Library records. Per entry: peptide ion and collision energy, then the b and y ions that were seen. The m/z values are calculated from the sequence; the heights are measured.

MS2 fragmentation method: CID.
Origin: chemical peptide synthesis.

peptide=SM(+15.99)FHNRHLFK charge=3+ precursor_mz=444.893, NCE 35
147.113,7 (y1)
204.136,1 (y3++)
235.075,6 (b2)
260.105,1 (b4++)
272.666,1 (y4++)
294.181,8 (y2)
317.126,3 (b5++)
350.716,3 (y5++)
382.143,4 (b3)
395.177,10 (b6++)
407.738,15 (y6++)
463.706,12 (b7++)
476.267,33 (y7++)
519.202,3 (b4)
520.248,35 (b8++)
544.324,8 (y4)
549.801,100 (y8++)
593.782,62 (b9++)
623.319,6 (y9++)
633.245,1 (b5)
700.425,1 (y5)
789.346,1 (b6)
814.468,2 (y6)
926.405,1 (b7)
951.527,1 (y7)

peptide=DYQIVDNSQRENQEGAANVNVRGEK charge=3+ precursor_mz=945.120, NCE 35
276.155,1 (y2)
279.098,3 (b2)
333.177,1 (y3)
351.698,1 (y6++)
401.233,1 (y7++)
407.156,23 (b3)
458.254,2 (y8++)
489.278,4 (y4)
493.773,4 (y9++)
520.240,16 (b4)
529.291,2 (y10++)
557.802,16 (y11++)
588.346,3 (y5)
610.289,1 (b10++)
619.309,9 (b5)
622.323,3 (y12++)
686.352,4 (y13++)
702.389,15 (y6)
731.831,2 (b12++)
734.336,5 (b6)
743.374,11 (y14++)
795.861,5 (b13++)
801.458,11 (y7)
807.895,4 (y15++)
848.378,3 (b7)
860.382,4 (b14++)
885.946,10 (y16++)
888.893,2 (b15++)
915.501,27 (y8)
924.411,3 (b16++)
935.411,3 (b8)
949.975,1 (y17++)
959.930,2 (b17++)
986.538,31 (y9)
993.491,13 (y18++)
1016.951,1 (b18++)
1050.512,82 (y19++)
1057.575,7 (y10)
1063.469,1 (b9)
1066.486,7 (b19++)
1108.026,73 (y20++)
1114.596,27 (y11)
1123.507,1 (b20++)
1157.560,100 (y21++)
1173.041,2 (b21++)
1214.102,49 (y22++)
1219.570,6 (b10)
1243.639,8 (y12)
1251.092,6 (b22++)
1278.131,8 (y23++)
1279.603,5 (b23++)
1344.124,17 (b24++)
1348.613,7 (b11)
1359.663,1 (y24++)
1371.698,1 (y13)
1462.656,5 (b12)
1485.740,1 (y14)
1590.714,2 (b13)
1614.783,1 (y15)
1719.757,4 (b14)
1776.778,1 (b15)
1847.815,1 (b16)
1918.853,1 (b17)

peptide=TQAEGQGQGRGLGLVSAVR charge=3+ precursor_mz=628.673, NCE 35
175.119,1 (y1)
216.632,1 (y4++)
230.114,6 (b2)
266.166,1 (y5++)
274.187,1 (y2)
301.151,2 (b3)
322.708,1 (y6++)
345.224,1 (y3)
351.219,1 (y7++)
407.761,1 (y8++)
430.193,2 (b4)
432.257,3 (y4)
436.272,1 (y9++)
487.215,1 (b5)
507.242,1 (b10++)
514.322,1 (y10++)
531.325,4 (y5)
535.752,1 (b11++)
542.833,4 (y11++)
592.294,5 (b12++)
606.862,3 (y12++)
615.273,1 (b6)
620.805,1 (b13++)
635.373,5 (y13++)
644.409,1 (y6)
672.295,1 (b7)
677.347,3 (b14++)
699.402,3 (y14++)
701.430,7 (y7)
726.881,3 (b15++)
727.913,20 (y15++)
770.397,1 (b16++)
792.434,23 (y16++)
800.353,1 (b8)
805.916,1 (b17++)
814.515,1 (y8)
827.953,100 (y17++)
855.450,1 (b18++)
857.375,1 (b9)
871.536,2 (y9)
891.982,1 (y18++)
1013.476,1 (b10)
1027.637,1 (y10)
1070.497,1 (b11)
1084.659,1 (y11)
1183.581,1 (b12)
1240.603,1 (b13)
1353.687,1 (b14)

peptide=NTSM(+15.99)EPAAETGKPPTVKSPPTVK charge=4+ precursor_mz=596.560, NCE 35
216.098,4 (b2)
252.825,1 (y7+++)
271.171,1 (y5++)
285.848,1 (y8+++)
303.130,1 (b3)
314.687,1 (y6++)
319.531,1 (y9+++)
347.229,1 (y3)
351.882,1 (y10+++)
378.734,1 (y7++)
384.233,1 (y11+++)
444.282,1 (y4)
450.165,1 (b4)
479.621,3 (y14+++)
522.635,3 (y15+++)
527.319,1 (y10++)
541.334,2 (y5)
546.314,3 (y16+++)
569.993,4 (y17+++)
579.208,13 (b5)
585.958,1 (b17+++)
602.344,7 (y18+++)
614.968,1 (b18+++)
617.274,1 (b12++)
628.366,3 (y6)
645.358,12 (y19+++)
647.319,1 (b19+++)
665.801,1 (b13++)
668.403,3 (y13++)
676.261,1 (b6)
713.353,1 (b21+++)
714.327,1 (b14++)
718.927,4 (y14++)
723.380,100 (y21+++)
746.375,3 (b22+++)
747.298,1 (b7)
756.461,1 (y7)
764.851,1 (b15++)
783.448,4 (y15++)
814.385,1 (b16++)
818.335,1 (b8)
818.967,2 (y16++)
854.486,1 (y17++)
855.530,1 (y8)
878.433,1 (b17++)
903.012,4 (y18++)
921.949,1 (b18++)
947.378,1 (b9)
956.578,1 (y9)
967.533,1 (y19++)
970.475,1 (b19++)
1053.630,1 (y10)
1069.525,1 (b21++)
1084.567,1 (y21++)
1150.683,1 (y11)
1233.542,1 (b12)

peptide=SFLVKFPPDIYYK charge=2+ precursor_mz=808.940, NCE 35
235.108,4 (b2)
310.176,5 (y2)
348.192,29 (b3)
361.715,1 (b6++)
399.705,1 (y6++)
410.242,1 (b7++)
447.260,15 (b4)
448.232,7 (y7++)
458.768,1 (b8++)
473.239,4 (y3)
516.282,1 (b9++)
572.824,1 (b10++)
575.355,6 (b5)
585.813,5 (y9++)
586.324,24 (y4)
635.348,11 (y10++)
654.355,3 (b11++)
691.890,9 (y11++)
701.350,3 (y5)
722.424,57 (b6)
735.887,2 (b12++)
765.424,9 (y12++)
798.403,8 (y6)
819.476,1 (b7)
895.456,100 (y7)
916.529,1 (b8)
1031.556,11 (b9)
1042.524,77 (y8)
1144.640,6 (b10)
1170.619,29 (y9)
1269.688,5 (y10)
1307.703,7 (b11)
1382.772,1 (y11)
1470.767,4 (b12)

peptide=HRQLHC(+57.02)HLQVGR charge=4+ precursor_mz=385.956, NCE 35
116.574,1 (y2++)
141.413,1 (b3+++)
147.587,1 (b2++)
166.108,1 (y3++)
175.119,4 (y1)
179.108,1 (b4+++)
211.617,2 (b3++)
230.137,1 (y4++)
232.140,12 (y2)
237.142,1 (y6+++)
268.159,2 (b4++)
278.138,9 (b6+++)
286.679,14 (y5++)
294.167,2 (b2)
323.824,12 (b7+++)
331.209,50 (y3)
336.688,8 (b5++)
355.209,2 (y6++)
361.519,9 (b8+++)
373.866,3 (y9+++)
404.205,1 (b9+++)
416.703,7 (b6++)
422.226,3 (b3)
437.228,1 (b10+++)
456.235,1 (b11+++)
459.267,37 (y4)
468.586,11 (y11+++)
485.233,100 (b7++)
503.754,8 (y8++)
535.310,3 (b4)
541.775,18 (b8++)
572.352,7 (y5)
605.804,7 (b9++)
624.325,1 (y10++)
655.338,1 (b10++)
672.369,3 (b5)
683.849,1 (b11++)
709.410,1 (y6)
832.399,2 (b6)
869.441,1 (y7)
969.458,1 (b7)
1006.500,1 (y8)

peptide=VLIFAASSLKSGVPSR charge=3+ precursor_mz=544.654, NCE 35
175.119,1 (y1)
180.106,1 (y3++)
213.160,8 (b2)
229.640,1 (y4++)
258.150,1 (y5++)
262.151,1 (y2)
301.666,1 (y6++)
326.244,3 (b3)
359.204,7 (y3)
365.714,1 (y7++)
422.256,1 (y8++)
458.272,1 (y4)
465.772,2 (y9++)
473.312,1 (b4)
509.288,3 (y10++)
515.294,2 (y5)
515.818,2 (b10++)
544.807,1 (y11++)
559.334,1 (b11++)
580.325,7 (y12++)
587.845,1 (b12++)
602.326,5 (y6)
615.386,2 (b6)
637.379,5 (b13++)
653.859,40 (y13++)
702.419,1 (b7)
710.401,100 (y14++)
729.422,1 (b15++)
730.421,1 (y7)
766.943,4 (y15++)
789.451,1 (b8)
843.505,1 (y8)
902.535,1 (b9)
930.537,1 (y9)
1030.630,1 (b10)
1117.662,1 (b11)
1174.683,1 (b12)
1273.751,1 (b13)

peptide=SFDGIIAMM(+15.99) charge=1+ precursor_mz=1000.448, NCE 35
297.094,7 (y2)
368.131,21 (y3)
407.156,2 (b4)
481.215,54 (y4)
520.240,14 (b5)
594.299,8 (y5)
633.324,44 (b6)
651.320,13 (y6)
704.361,43 (b7)
766.347,69 (y7)
835.402,100 (b8)
913.416,1 (y8)

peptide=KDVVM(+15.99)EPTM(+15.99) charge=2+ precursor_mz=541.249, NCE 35
166.053,21 (y1)
244.129,7 (b2)
267.101,10 (y2)
295.154,3 (b5++)
343.198,18 (b3)
359.676,1 (b6++)
364.154,67 (y3)
408.202,2 (b7++)
442.266,55 (b4)
458.726,7 (b8++)
493.196,46 (y4)
589.301,60 (b5)
640.232,100 (y5)
718.344,74 (b6)
739.300,24 (y6)
815.397,6 (b7)
838.369,4 (y7)
916.444,68 (b8)
953.395,1 (y8)

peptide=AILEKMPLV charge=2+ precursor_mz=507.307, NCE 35
185.128,25 (b2)
231.170,2 (y2)
294.183,1 (y5++)
298.213,13 (b3)
328.223,23 (y3)
343.699,1 (b6++)
392.225,9 (b7++)
415.246,92 (y7++)
427.255,12 (b4)
448.767,32 (b8++)
459.264,6 (y4)
471.788,2 (y8++)
555.350,5 (b5)
587.359,18 (y5)
686.391,24 (b6)
716.401,40 (y6)
783.443,4 (b7)
829.485,100 (y7)
896.527,30 (b8)
942.569,1 (y8)

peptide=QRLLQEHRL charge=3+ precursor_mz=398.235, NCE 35
132.102,9 (y1)
144.605,1 (y2++)
213.135,35 (y3++)
256.171,14 (b4++)
277.656,7 (y4++)
285.167,27 (b2)
288.203,17 (y2)
320.200,52 (b5++)
341.685,29 (y5++)
384.722,23 (b6++)
398.227,2 (y6++)
398.251,2 (b3)
425.262,74 (y3)
453.251,11 (b7++)
454.769,8 (y7++)
511.335,63 (b4)
531.302,20 (b8++)
532.820,25 (y8++)
554.305,100 (y4)
639.394,17 (b5)
682.363,24 (y5)
768.436,10 (b6)
795.447,1 (y6)
908.531,1 (y7)

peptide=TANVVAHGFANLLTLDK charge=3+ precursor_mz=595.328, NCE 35
173.092,2 (b2)
262.140,1 (y2)
287.135,2 (b3)
295.181,1 (y5++)
347.188,1 (b7++)
351.723,1 (y6++)
375.224,1 (y3)
386.203,3 (b4)
408.745,1 (y7++)
444.263,1 (y8++)
449.233,1 (b9++)
476.271,5 (y4)
484.751,2 (b10++)
485.272,2 (b5)
517.798,1 (y9++)
541.773,2 (b11++)
546.308,1 (y10++)
556.309,1 (b6)
589.356,10 (y5)
614.838,1 (y11++)
650.356,4 (y12++)
654.857,3 (b13++)
693.368,1 (b7)
699.891,27 (y13++)
702.440,2 (y6)
705.380,1 (b14++)
749.425,14 (y14++)
750.389,2 (b8)
761.922,1 (b15++)
806.446,100 (y15++)
816.483,3 (y7)
819.436,2 (b16++)
841.965,4 (y16++)
887.520,3 (y8)
897.458,1 (b9)
968.495,1 (b10)
1034.588,1 (y9)
1082.538,1 (b11)
1091.609,1 (y10)
1195.622,1 (b12)
1228.668,1 (y11)
1299.706,1 (y12)

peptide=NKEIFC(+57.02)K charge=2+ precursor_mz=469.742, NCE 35
147.113,5 (y1)
243.140,20 (b4++)
243.145,20 (b2)
284.152,1 (y4++)
307.143,10 (y2)
316.674,1 (b5++)
372.188,20 (b3)
396.689,1 (b6++)
412.720,30 (y6++)
454.212,30 (y3)
485.272,10 (b4)
567.296,48 (y4)
632.340,6 (b5)
696.339,100 (y5)
792.371,13 (b6)
824.433,2 (y6)